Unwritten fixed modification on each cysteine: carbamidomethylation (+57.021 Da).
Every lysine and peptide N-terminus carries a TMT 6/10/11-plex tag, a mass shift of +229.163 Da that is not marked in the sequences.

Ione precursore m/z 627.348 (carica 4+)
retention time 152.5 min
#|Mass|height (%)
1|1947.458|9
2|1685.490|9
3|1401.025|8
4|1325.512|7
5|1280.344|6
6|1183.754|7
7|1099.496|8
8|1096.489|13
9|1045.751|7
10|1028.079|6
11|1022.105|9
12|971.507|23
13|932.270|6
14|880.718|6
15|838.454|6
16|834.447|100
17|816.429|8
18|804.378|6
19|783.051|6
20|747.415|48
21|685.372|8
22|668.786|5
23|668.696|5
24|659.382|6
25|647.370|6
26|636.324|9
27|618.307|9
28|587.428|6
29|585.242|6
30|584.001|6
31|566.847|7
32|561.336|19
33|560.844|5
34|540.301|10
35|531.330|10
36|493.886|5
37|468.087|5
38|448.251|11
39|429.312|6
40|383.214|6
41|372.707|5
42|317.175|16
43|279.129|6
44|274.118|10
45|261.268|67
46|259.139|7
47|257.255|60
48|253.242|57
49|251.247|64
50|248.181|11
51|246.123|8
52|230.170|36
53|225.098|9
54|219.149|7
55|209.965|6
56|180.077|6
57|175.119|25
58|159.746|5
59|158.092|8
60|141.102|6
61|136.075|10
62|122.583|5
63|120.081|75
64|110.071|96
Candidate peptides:
1. KQFAQAANAFHSWLTATR [99%]
Modifications: only the fixed ones
Elemental formula: C109[13C]8H178N30[15N]2O29
Backbone bonds with an ion: 10 of 17
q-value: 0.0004
Protein match: Spectrin alpha (MGAL_10B045158, A0A8B6D810)
Location: 2165-2182
Observed mass: 2505.363 Da
Order not shown by the fragments: Q2-Q5, A7-N8, A9-F10, T15-T17
Assignments:
| m/z | ion |
|---|---|
| 175.119 | y1+ |
| 448.251 | y4+ |
| 561.336 | y5+ |
| 747.415 | y6+ |
| 834.447 | y7+ |
| 971.507 | y8+ |
| 587.428 | b1+ |
| 531.330 | b5++ |
| 566.847 | b6++ |
| 659.382 | b8++ |
| 158.092 | y1-NH3+ |
| 259.139 | y2-NH3+ |
| 816.429 | y7-H2O+ |
| 225.098 | HS internal |
| 246.123 | SW-CO internal |
| 274.118 | SW internal |
| 110.071 | Imm-H |
| 120.081 | Imm-F |
| 230.170 | whole tag |

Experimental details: The sample analysed here came from Mytilus galloprovincialis. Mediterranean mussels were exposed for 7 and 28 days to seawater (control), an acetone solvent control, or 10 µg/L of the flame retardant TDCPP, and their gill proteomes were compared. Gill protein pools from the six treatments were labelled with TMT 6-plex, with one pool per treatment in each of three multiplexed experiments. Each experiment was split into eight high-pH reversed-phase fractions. Conditions of this sample: run type: fraction series; material: gills; mixed conditions: control, solvent control (acetone) and TDCPP 10 µg/L at 7 and 28 days; extract: high pH reversed-phase peptide fraction; fraction: fraction 8. Enzymatic digestion was performed using trypsin. Instrument: LTQ Orbitrap Elite.